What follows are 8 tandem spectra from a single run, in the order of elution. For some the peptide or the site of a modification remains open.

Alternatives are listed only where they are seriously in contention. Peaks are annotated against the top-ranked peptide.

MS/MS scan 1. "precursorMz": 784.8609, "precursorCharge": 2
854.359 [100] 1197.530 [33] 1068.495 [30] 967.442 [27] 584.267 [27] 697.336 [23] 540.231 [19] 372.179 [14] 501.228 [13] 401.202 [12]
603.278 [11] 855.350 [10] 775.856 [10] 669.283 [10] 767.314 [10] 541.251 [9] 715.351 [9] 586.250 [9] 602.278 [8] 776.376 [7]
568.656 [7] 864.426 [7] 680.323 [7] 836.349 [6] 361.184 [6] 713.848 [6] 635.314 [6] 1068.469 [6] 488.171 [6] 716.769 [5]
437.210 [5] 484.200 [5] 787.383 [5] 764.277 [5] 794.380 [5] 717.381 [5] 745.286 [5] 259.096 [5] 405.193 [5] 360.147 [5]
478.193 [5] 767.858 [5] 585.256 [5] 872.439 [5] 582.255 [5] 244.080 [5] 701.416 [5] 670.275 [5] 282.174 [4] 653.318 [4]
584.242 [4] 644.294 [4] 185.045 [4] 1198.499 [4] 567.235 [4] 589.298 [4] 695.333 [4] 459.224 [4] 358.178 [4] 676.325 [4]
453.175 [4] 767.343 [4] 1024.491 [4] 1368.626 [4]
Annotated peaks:
540.231 y4
669.283 y5 +E
854.359 y7 +AN
967.442 y8 +I
1068.495 y9 +T
1197.530 y10 +E
372.179 b4
501.228 b5 +E
602.278 b6 +T
715.351 b7 +I
360.147 y3-NH3
836.349 y7-H2O
584.267 b6-H2O
697.336 b7-H2O
775.856 precursor-H2O^2+
401.202 internal-GIET
478.193 internal-ANEY
Best hit: (+57.02)-SGGIETIANEYSDR [toss-up]

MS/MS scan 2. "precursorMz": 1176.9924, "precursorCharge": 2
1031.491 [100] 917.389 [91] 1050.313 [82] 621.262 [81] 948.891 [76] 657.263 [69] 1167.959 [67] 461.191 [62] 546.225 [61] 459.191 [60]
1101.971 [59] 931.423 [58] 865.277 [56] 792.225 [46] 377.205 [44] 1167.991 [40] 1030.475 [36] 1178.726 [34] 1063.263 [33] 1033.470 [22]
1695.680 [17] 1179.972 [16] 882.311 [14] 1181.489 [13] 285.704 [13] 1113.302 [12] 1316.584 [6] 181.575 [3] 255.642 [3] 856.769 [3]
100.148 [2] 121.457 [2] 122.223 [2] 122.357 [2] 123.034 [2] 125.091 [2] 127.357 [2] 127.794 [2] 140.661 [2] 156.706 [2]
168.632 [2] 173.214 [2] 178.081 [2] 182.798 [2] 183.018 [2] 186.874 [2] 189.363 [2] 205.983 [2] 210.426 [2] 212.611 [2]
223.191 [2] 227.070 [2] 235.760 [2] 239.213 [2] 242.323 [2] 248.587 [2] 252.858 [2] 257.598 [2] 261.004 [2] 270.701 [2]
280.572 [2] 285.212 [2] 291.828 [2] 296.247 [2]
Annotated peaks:
377.205 y3 +ETK
621.262 y5 +ED
459.191 b5
546.225 b6 +S
917.389 b9 +LEE
1030.475 b10 +I
1167.991 precursor-H2O^2+
Best hit: C(+57.02)VAGASLEEIGEEEEEEDETK [long shot]

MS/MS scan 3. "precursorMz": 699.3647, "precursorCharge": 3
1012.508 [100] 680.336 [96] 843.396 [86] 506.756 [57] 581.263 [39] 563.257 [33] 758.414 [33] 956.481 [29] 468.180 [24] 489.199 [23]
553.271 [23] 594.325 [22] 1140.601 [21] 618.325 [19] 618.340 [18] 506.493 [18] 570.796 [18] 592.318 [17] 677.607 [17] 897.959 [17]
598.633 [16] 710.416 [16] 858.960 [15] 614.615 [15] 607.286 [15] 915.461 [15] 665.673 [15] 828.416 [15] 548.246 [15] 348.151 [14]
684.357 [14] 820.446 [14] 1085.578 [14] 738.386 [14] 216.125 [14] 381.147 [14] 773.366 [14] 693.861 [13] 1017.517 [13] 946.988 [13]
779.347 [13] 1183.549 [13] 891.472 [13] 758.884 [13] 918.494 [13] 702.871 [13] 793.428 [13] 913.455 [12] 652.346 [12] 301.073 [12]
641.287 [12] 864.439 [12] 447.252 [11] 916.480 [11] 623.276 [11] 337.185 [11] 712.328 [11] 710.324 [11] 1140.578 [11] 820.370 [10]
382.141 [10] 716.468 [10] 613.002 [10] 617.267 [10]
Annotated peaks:
447.252 y5
594.325 y6 +F
828.416 y8 +YA
915.461 y9 +S
1012.508 y10 +P
506.756 y10^2+
1140.601 y11 +K
570.796 y11^2+
758.414 y14^2+ +VYL
381.147 b3 +(+57.02)-GEH
468.180 b4 +S
581.263 b5 +I
680.336 b6 +V
843.396 b7 +Y
956.481 b8 +L
946.988 b17^2+
618.340 y12-H2O^2+
918.494 y17-NH3^2+
563.257 b5-H2O
553.271 a5
623.276 internal-PSYAFG
Best hit: (+57.02)-GEHSIVYLKPSYAFGSVGK [likely]

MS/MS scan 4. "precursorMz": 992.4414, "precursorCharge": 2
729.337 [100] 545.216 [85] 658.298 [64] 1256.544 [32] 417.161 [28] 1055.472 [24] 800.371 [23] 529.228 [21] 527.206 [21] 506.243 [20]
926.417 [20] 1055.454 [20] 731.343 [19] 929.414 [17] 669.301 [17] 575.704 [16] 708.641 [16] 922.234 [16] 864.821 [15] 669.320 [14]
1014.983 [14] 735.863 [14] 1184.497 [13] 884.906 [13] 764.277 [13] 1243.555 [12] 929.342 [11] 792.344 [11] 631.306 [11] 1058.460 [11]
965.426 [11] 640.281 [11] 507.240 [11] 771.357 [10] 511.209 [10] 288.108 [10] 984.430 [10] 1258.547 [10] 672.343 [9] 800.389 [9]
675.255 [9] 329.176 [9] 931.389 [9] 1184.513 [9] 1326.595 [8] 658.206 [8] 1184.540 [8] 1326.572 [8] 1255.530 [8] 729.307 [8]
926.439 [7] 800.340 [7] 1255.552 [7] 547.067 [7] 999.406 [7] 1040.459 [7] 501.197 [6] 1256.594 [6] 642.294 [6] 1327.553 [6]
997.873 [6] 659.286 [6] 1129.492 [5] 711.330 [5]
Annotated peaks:
506.243 y4
669.301 y5 +Y
926.417 y7 +AW
1055.472 y8 +E
1184.513 y9 +E
1255.552 y10 +A
1326.595 y11 +A
417.161 b3 +(+57.02)-TEE
545.216 b4 +Q
658.298 b5 +I
729.337 b6 +A
800.371 b7 +A
929.414 b8 +E
1058.460 b9 +E
1129.492 b10 +A
527.206 b4-H2O
640.281 b5-H2O
711.330 b6-H2O
1040.459 b9-H2O
Best hit: (+57.02)-TEEQIAAEEAWYETEK [likely]

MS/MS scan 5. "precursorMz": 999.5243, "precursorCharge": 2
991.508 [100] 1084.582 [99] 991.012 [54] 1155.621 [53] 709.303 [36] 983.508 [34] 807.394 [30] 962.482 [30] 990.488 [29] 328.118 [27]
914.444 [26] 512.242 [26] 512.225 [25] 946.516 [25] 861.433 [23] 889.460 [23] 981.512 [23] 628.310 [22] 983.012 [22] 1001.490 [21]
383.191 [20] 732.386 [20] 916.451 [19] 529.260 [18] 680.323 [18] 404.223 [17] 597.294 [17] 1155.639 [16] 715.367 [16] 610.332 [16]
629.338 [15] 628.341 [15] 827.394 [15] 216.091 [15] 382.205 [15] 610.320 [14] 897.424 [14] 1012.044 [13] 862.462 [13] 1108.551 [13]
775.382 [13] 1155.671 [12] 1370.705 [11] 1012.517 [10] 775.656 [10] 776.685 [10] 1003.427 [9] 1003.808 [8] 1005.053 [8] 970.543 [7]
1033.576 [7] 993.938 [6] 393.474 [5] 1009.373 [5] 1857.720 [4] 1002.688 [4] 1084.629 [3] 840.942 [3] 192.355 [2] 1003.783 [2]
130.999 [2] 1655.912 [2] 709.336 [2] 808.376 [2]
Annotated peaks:
404.223 y4
628.310 y6 +SH
775.382 y7 +F
1084.582 y10 +PVI
1155.621 y11 +A
529.260 b4
628.341 b5 +V
715.367 b6 +S
914.444 b8 +QA
1370.705 b12
382.205 b3-H2O
383.191 b3-NH3
512.242 b4-NH3
610.320 b5-H2O
897.424 b8-NH3
991.012 precursor-NH3^2+
991.508 precursor-NH3^2+ isotope
Best hit: (+57.02)-QTLEVSQAPVIFSHSAAR [long shot]

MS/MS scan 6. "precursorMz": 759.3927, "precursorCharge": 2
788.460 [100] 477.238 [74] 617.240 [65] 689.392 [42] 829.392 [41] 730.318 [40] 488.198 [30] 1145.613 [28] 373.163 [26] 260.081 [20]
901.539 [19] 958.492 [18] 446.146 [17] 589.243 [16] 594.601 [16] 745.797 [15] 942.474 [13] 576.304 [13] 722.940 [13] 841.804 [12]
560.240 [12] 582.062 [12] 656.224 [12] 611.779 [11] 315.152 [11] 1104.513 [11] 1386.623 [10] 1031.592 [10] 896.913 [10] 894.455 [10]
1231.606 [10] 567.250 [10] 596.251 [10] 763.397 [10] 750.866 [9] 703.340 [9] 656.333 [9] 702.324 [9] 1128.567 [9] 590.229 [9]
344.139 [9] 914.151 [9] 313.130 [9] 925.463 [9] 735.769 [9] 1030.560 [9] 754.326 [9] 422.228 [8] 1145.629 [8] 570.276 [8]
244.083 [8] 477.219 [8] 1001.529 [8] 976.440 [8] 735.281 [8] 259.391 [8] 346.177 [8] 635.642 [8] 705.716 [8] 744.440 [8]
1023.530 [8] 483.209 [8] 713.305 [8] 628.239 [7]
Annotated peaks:
477.238 y5
576.304 y6 +V
689.392 y7 +L
788.460 y8 +V
901.539 y9 +I
1145.613 y11 +DE
488.198 b4
617.240 b5 +E
730.318 b6 +I
829.392 b7 +V
942.474 b8 +L
1023.530 b9-H2O
589.243 a5
702.324 a6
Best hit: (+57.02)-SDIDEIVLVGGSTR [likely]

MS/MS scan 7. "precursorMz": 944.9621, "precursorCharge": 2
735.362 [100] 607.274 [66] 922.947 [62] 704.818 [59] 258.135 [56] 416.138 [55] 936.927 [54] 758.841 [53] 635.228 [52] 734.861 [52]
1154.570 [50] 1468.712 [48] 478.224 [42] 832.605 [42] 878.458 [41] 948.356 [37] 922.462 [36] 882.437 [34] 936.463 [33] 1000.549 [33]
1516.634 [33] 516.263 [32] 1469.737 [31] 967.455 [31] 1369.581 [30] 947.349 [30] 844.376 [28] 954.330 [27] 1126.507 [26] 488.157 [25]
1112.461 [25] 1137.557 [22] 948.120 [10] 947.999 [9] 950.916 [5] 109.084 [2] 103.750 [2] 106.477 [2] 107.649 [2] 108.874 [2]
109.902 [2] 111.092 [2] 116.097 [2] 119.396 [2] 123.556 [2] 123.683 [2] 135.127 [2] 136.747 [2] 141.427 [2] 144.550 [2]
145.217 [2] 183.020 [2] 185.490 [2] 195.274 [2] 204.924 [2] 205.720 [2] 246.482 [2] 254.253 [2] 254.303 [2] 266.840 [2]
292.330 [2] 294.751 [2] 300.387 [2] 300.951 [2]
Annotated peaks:
878.458 y7
1154.570 y9 +FE
1468.712 y12 +GEK
734.861 y12^2+
478.224 b4
607.274 b5 +E
735.362 b6 +K
882.437 b7 +F
1126.507 b9 +ED
1369.581 b11 +EN
1516.634 b12 +F
758.841 b12^2+
1137.557 y9-NH3
936.463 precursor-NH3^2+
488.157 internal-EDEN
Best hit: (+57.02)-SIYGEKFEDENFILK [likely]

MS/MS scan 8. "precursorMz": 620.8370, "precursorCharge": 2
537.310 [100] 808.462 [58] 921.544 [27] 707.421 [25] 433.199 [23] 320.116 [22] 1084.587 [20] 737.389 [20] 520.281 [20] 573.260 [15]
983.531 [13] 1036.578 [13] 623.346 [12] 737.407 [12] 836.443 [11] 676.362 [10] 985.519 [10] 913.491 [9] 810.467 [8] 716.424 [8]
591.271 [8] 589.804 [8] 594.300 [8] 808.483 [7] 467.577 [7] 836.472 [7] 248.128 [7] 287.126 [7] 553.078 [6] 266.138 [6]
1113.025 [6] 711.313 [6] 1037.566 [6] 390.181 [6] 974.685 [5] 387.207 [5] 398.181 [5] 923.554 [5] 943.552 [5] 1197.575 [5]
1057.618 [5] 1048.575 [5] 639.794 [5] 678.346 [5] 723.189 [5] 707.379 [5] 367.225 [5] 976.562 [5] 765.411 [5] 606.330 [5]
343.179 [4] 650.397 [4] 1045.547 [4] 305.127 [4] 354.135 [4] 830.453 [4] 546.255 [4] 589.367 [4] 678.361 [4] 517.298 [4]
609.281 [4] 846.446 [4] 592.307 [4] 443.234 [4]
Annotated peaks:
537.310 y5
650.397 y6 +I
707.421 y7 +G
808.462 y8 +T
921.544 y9 +L
1036.578 y10 +D
320.116 b2 +(+57.02)-FD
433.199 b3 +L
591.271 b5 +TG
520.281 y5-NH3
573.260 b5-H2O
Best hit: (+57.02)-FDLTGIPPAPR [likely]

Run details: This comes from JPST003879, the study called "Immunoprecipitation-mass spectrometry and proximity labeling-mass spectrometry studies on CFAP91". Sample organism: Mus musculus. The sample: method: nanoLC-MS/MS, timsTOF Pro. enzyme=trypsin.